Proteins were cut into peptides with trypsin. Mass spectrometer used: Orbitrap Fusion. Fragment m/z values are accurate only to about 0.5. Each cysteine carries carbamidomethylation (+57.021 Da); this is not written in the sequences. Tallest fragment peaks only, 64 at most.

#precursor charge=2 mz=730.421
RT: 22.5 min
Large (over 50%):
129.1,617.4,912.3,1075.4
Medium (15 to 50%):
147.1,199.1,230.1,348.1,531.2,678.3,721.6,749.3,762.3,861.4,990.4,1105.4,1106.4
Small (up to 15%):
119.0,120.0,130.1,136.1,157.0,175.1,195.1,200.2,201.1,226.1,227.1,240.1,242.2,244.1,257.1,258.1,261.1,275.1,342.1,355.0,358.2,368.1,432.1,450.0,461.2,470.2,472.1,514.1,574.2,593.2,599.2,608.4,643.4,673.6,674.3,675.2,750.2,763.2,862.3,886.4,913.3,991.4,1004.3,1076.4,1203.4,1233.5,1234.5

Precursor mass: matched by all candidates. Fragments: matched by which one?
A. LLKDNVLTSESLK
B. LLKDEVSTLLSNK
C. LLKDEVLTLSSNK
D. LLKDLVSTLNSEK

Select B (LLKDEVSTLLSNK). Matched b and y ion counts: 10 for A, 18 for B, 15 for C and 11 for D.

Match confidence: 99%
Peak annotations:
- 147.1: y_1+
- 261.1: y_2+
- 348.1: y_3+
- 461.2: y_4+
- 574.2: y_5+
- 675.2: y_6+
- 762.3: y_7+
- 861.4: y_8+
- 990.4: y_9+
- 1105.4: y_10+
- 1233.5: y_11+
- 617.4: y_11++
- 227.1: b_2+
- 355.0: b_3+
- 470.2: b_4+
- 599.2: b_5+
- 886.4: b_8+
- 129.1: y_1-H2O+
- 608.4: y_11-H2O++
- 199.1: a_2+
- 721.6: p-H2O++
- 763.2: y_7+ isotope
- 862.3: y_8+ isotope
- 991.4: y_9+ isotope
- 1106.4: y_10+ isotope
- 1234.5: y_11+ isotope